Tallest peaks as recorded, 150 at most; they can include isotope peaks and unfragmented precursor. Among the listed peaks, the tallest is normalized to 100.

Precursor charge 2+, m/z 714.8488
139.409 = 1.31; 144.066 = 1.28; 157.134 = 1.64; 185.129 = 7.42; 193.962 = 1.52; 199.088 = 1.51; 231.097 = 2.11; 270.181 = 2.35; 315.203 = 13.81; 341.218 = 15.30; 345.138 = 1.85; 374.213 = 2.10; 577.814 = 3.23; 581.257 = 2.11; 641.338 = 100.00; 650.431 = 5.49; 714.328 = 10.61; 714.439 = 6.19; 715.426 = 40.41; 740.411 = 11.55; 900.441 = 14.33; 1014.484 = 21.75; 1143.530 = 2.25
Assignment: LATENC[+57.0215]VPGSGAPR
Match probability: 90%
Chemical formula: C58H97N19O21S
Theoretical neutral mass: 1427.6827 Da
Intensity explained: 60%
Cleavages seen: 6 of 13
Source protein: Protein vav (LOC113494612, A0A7E5VKI8)
Residues: 273-286
Protein's organism: Trichoplusia ni
Peak assignments: a2 at 157.13, b2 at 185.13, internal TE at 231.10, y7 at 641.34, y8 at 740.41, y9 at 900.44, y10 at 1014.48, y11 at 1143.53

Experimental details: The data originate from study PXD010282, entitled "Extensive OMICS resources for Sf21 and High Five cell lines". Species listed for the study: Spodoptera frugiperda and Trichoplusia ni. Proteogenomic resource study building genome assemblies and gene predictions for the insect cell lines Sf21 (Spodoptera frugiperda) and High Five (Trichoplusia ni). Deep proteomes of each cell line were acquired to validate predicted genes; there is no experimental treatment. The proteins had been digested by trypsin. The peak lists were processed by MaxQuant, which moves fragments of known charge to their 1+ m/z.